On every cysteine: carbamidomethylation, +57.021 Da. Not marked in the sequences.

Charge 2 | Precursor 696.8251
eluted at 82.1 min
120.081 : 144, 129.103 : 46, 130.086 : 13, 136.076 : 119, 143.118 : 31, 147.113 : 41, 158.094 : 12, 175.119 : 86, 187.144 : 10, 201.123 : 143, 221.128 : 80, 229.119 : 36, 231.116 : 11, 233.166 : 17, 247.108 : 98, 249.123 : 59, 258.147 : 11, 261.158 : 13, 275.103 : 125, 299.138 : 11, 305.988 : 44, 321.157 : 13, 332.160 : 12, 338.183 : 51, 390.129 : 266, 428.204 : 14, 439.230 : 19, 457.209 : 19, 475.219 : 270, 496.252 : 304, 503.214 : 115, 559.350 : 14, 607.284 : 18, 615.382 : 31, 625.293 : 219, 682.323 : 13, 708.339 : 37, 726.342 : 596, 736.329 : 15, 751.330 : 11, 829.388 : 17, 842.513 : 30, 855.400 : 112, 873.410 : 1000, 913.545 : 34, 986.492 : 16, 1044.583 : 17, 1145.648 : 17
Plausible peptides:
#1 QYDIFTEGTYR, 99%
Molecular formula: C63H89N15O21
Monoisotopic mass: 1391.6357 Da
Precursor error: -0.1 ppm
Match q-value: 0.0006
From protein: Trehalose-6-phosphate hydrolase (treA, Q184S7)
Position in protein: 470-480
Taxon: Clostridioides difficile
Neutral mass: 1391.636 Da
Assigned peaks: 120.081 -> imm(F); 136.076 -> imm(Y); 158.094 -> y1-NH3+; 175.119 -> y1+; 201.123 -> internal DI-CO; 229.119 -> internal DI; 233.166 -> internal IF-CO; 261.158 -> internal IF; 275.103 -> b2-NH3+; 321.157 -> y2-NH3+; 338.183 -> y2+; 390.129 -> b3-NH3+; 428.204 -> y7-H2O++; 439.230 -> y3+; 496.252 -> y4+; 503.214 -> b4-NH3+; 607.284 -> y5-H2O+; 625.293 -> y5+; 726.342 -> y6+; 751.330 -> b6-NH3+; 855.400 -> y7-H2O+; 873.410 -> y7+; 986.492 -> y8+
Likely interfering peptide: TFTMANIIQQVK (2+, m/z 697.38): 147.113 -> y1+; 249.123 -> b2+; 615.382 -> y5+; 842.513 -> y7+; 913.545 -> y8+; 1044.583 -> y9+

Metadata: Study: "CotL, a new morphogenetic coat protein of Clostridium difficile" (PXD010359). The material is from Clostridioides difficile 630. Sample conditions: strain: 630; material: spores; extract: total spore proteins, urea 8 M. Digestion was done with trypsin. MS instrument: Q Exactive HF | fragmentation: HCD.